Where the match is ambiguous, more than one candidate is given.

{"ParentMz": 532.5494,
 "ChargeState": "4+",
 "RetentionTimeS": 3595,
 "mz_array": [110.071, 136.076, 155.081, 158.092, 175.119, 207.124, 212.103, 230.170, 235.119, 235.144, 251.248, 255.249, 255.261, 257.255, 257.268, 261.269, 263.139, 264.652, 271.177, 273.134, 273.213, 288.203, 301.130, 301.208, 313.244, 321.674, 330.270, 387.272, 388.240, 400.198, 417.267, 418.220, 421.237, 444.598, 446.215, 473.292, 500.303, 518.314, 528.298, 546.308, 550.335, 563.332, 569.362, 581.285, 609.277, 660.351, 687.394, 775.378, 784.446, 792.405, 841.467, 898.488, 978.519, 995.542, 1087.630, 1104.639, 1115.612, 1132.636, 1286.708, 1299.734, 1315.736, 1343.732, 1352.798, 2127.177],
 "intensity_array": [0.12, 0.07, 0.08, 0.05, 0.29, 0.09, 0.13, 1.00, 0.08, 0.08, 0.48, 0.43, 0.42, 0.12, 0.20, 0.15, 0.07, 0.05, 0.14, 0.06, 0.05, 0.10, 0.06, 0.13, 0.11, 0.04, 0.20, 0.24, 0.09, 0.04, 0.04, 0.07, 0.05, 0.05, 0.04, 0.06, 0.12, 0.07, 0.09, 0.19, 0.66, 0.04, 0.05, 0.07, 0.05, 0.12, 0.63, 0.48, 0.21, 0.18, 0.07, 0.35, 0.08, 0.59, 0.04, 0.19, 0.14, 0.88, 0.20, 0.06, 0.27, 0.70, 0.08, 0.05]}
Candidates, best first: {"(+229.16)-ASGTNDK(+229.16)PGGPHYVLR": "99%"}
PTMs: a TMT 6/10/11-plex tag on the N-terminus and a TMT 6/10/11-plex tag on K7
Mass error: +2.2 ppm
Peak annotations:
- imm. H, 110.071
- imm. Y, 136.076
- internal PG, 155.081
- y1-17, 158.092
- y1, 175.119
- internal PH-28, 207.124
- internal PGG, 212.103
- intact tag, 230.170
- internal PH, 235.119
- internal YV-28, 235.144
- internal YV, 263.139
- y2-17, 271.177
- internal HY-28, 273.134
- a1, 273.213
- y2, 288.203
- internal HY, 301.130
- b1, 301.208
- y3, 387.272
- b2, 388.240
- internal HYV, 400.198
- a3, 417.267
- y7^2, 421.237
- internal PGGPH, 446.215
- internal DK(+229.16), 473.292
- a4, 518.314
- b4, 546.308
- y4, 550.335
- internal K(+229.16)PGG, 569.362
- internal PGGPHY, 609.277
- b5, 660.351
- y5, 687.394
- b6, 775.378
- y6, 784.446
- y7, 841.467
- y8, 898.488
- y9-17, 978.519
- y9, 995.542
- a7, 1104.639
- b7-17, 1115.612
- b7, 1132.636
- b9, 1286.708
- a10, 1315.736
- b10, 1343.732
- y10, 1352.798
- precursor, 2127.177

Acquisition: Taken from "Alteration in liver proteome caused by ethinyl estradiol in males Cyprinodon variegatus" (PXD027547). Taxonomy: Cyprinodon variegatus. Enzyme: trypsin. The measurements were made on LTQ Orbitrap Elite.